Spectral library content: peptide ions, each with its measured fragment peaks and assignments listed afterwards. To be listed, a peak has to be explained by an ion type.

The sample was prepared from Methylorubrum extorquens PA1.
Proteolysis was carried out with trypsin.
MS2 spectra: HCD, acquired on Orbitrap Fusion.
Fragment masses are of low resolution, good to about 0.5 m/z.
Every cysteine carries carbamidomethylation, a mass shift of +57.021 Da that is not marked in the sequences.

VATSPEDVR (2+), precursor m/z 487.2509
274.12 100 "y2" | 615.34 91 "y5" | 803.43 72 "y7" | 171.04 71 "b2" | 143.13 62 "a2" | 308.10 56 "y5 2+" | 702.46 30 "y6" | 428.78 24 "y8-H2O 2+" | 616.41 21 "y5 M+1" | 272.07 15 "b3" |
341.15 12 "b4-H2O" | 703.47 11 "y6 M+1" | 804.47 10 "y7 M+1" | 874.53 10 "y8" | 456.09 8 "b5" | 393.34 7 "y7-H2O 2+" | 478.30 6 "parent-H2O 2+" | 342.80 6 "y6-H2O 2+" | 856.49 6 "y8-H2O" | 254.16 5 "b3-H2O" |
518.35 5 "y4"
Match confidence: 0.99

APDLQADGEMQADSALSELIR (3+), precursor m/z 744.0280
897.51 100 "b9" | 617.40 91 "y5" | 730.54 80 "y6" | 898.41 69 "b9 M+1" | 888.47 63 "y8" | 801.53 47 "y7" | 1074.77 44 "y10" | 731.59 40 "y6 M+1" | 288.18 35 "y2" | 525.22 33 "b5" |
1075.67 33 "y10 M+1" | 802.70 25 "y7 M+1" | 1003.69 24 "y9" | 986.59 20 "y9-NH3" | 768.47 20 "b8" | 605.44 19 "b12-H2O 2+"
Match confidence: 0.99